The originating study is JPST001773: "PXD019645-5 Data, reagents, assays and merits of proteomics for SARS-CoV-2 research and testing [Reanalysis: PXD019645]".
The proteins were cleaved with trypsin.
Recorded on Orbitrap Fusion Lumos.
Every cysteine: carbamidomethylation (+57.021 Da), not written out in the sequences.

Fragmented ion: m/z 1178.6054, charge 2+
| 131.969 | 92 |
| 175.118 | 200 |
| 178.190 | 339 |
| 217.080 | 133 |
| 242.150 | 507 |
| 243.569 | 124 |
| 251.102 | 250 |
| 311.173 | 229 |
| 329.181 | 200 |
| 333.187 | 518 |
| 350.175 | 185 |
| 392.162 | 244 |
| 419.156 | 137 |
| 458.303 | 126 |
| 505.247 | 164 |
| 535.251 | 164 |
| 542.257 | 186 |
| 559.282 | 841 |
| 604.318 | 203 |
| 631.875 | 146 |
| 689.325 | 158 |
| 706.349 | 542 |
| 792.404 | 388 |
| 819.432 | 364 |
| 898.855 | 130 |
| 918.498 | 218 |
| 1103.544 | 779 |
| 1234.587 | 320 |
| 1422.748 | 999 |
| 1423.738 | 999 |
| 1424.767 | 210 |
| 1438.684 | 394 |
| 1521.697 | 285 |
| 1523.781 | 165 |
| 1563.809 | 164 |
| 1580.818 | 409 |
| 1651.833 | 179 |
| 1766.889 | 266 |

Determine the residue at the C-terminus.
R, that is, arginine.

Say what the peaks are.
175.118  y1
242.150  b2
251.102  int. SY
311.173  b3-H2O
329.181  b3
333.187  y3
392.162  int. PMY
505.247  int. PMYL
542.257  y5-NH3
559.282  y5
604.318  int. PMYLV
689.325  y6-NH3
706.349  y6
819.432  y7
918.498  y8
1422.748  y12
1438.684  b13
1523.781  y13
1563.809  y14-NH3
1580.818  y14
1651.833  y15

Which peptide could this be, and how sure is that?
LQSYVNAGTPMYLVIFPEGTR
Match confidence: 99%

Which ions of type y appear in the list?
y1, y3, y5, y6, y7, y8, y12, y13, y14 and y15.